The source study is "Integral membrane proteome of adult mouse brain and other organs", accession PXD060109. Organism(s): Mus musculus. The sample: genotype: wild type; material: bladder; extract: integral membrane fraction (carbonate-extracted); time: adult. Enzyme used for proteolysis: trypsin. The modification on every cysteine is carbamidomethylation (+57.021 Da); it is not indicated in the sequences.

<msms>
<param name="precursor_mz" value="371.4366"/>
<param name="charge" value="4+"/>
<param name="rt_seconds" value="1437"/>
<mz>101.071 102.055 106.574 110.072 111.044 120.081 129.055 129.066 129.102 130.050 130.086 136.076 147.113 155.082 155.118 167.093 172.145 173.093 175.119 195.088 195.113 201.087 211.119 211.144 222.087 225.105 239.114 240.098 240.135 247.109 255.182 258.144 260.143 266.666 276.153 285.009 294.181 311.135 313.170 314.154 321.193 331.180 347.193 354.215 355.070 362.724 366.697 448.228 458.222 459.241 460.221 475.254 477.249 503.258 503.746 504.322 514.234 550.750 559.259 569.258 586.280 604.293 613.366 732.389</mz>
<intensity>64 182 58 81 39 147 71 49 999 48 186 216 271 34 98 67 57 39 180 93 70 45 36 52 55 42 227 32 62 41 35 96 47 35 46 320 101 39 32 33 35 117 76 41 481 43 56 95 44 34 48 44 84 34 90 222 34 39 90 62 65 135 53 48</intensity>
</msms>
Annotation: 101.071 -> imm Q, 102.055 -> imm E, 129.102 -> y1-H2O, 130.086 -> y1-NH3, 136.076 -> imm Y, 147.113 -> y1, 258.144 -> y2-H2O, 260.143 -> b2, 276.153 -> y2, 313.170 -> b3-H2O, 314.154 -> b3-NH3, 331.180 -> b3, 347.193 -> y3, 366.697 -> y6²⁺, 448.228 -> y7²⁺, 458.222 -> y4-NH3, 460.221 -> b4, 475.254 -> y4, 503.258 -> y8-H2O²⁺, 503.746 -> y8-NH3²⁺, 586.280 -> y5-H2O, 604.293 -> y5, 732.389 -> y6
Candidate: KMAEQYKEQAEK, near certain
PTMs: none; Molecular formula: C63H103N17O22S; Error: -0.8 ppm; Intensity explained: 47%; Bond coverage: 10 of 11; Taxon: Mus musculus; Precursor neutral mass: 1481.717 Da